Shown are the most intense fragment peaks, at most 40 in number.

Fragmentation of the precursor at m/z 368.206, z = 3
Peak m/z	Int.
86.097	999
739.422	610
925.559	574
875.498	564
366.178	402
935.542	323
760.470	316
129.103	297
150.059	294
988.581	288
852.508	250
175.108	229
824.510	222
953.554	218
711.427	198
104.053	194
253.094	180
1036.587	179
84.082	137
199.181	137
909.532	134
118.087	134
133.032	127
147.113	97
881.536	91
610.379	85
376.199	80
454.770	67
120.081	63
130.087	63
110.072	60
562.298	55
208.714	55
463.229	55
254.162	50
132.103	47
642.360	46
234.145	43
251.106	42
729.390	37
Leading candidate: RPLSREITM, confident
Chemical formula: C46H83N15O14S
Backbone bonds with an ion: 5 of 8
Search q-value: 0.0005
Measured neutral mass: 1101.596 Da
Labelled peaks:
- 150.059: y1 +M
- 251.106: y2 +T
- 254.162: b2 +RP
- 610.379: b5 +LSR
- 739.422: b6 +E
- 852.508: b7 +I
- 953.554: b8 +T
- 935.542: b8-H2O
- 711.427: a6
- 824.510: a7
- 925.559: a8
- 86.097: L/I immonium
- 104.053: M immonium

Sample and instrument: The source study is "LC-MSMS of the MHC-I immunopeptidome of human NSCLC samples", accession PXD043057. The sample is from Homo sapiens. The sample: material: lung tumor tissue; clinical group: non-small cell lung carcinoma; extract: MHC class I immunoprecipitation (W6/32), eluted peptides. Undigested sample; no protease applied. Spectrometer: orbitrap.